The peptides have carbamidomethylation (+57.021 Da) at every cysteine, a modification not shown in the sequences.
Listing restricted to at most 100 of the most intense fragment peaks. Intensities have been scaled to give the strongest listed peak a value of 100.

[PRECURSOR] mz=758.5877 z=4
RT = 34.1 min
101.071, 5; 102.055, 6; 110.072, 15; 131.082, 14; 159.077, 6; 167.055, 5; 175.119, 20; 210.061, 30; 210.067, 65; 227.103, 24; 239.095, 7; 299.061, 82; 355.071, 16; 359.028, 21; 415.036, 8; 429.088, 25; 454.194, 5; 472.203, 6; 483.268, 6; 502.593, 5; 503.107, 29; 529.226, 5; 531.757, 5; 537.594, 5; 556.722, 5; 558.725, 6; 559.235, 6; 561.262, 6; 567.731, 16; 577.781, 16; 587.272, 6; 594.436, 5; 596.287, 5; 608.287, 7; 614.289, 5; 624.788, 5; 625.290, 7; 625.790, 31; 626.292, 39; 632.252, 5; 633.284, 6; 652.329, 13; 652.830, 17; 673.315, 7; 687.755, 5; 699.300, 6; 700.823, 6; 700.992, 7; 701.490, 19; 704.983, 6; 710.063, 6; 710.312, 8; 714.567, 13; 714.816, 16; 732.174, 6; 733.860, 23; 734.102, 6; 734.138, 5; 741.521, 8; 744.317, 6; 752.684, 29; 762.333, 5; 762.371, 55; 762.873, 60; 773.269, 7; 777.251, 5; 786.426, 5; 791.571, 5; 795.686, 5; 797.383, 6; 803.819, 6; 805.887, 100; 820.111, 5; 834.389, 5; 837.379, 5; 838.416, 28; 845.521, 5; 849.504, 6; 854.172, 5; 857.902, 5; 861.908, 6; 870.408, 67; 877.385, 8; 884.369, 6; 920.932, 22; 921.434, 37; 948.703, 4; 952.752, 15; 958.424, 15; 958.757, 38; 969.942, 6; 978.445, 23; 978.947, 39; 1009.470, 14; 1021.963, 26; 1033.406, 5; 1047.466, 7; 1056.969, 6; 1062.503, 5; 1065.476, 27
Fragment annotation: 175.119 y(1) | 838.416 y(7) | 1062.503 y(9) | 531.757 y(9)(2+) | 652.329 y(11)(2+) | 733.860 y(12)(2+) | 762.371 y(13)(2+) | 805.887 y(14)(2+) | 537.594 y(14)(3+) | 870.408 y(15)(2+) | 920.932 y(16)(2+) | 614.289 y(16)(3+) | 978.445 y(17)(2+) | 1021.963 y(18)(2+) | 1065.476 y(19)(2+) | 958.424 y(27)(3+) | 159.077 b(2) | 472.203 b(5) | 529.226 b(6) | 587.272 y(10)-NH3(2+) | 1056.969 y(19)-NH3(2+) | 454.194 b(5)-H2O | 699.300 b(8)-H2O | 884.369 b(10)-H2O | 131.082 a(2) | 559.235 PESGTS internal | 101.071 immonium Q | 102.055 immonium E | 110.072 immonium H | 652.830 y(11)(2+) iso1 | 762.873 y(13)(2+) iso1 | 921.434 y(16)(2+) iso1 | 958.757 y(27)(3+) iso1 | 978.947 y(17)(2+) iso1
Proposed peptide: GTPESGTSGQSSDTESGYLQSHPQHSVDR (99%)
Chemical formula: C122H187N39O52
Mass error: +1.0 ppm
Backbone bonds with an ion: 15 of 28
From protein: Zinc finger and BTB domain-containing protein 20 (ZBTB20, Q9HC78)
Location: 214-242
Observed mass: 3030.322 Da
Order not fixed by the main ion series: G1-T2, P3-S5, T7-Q10, L19-Q20, S21-H22, P23-D28

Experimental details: The sample was obtained from Homo sapiens. Recorded for this sample: strain: U2OS; material: cells; method: Q Exactive HF. Digestion enzyme: trypsin. MS2 fragmentation method: HCD.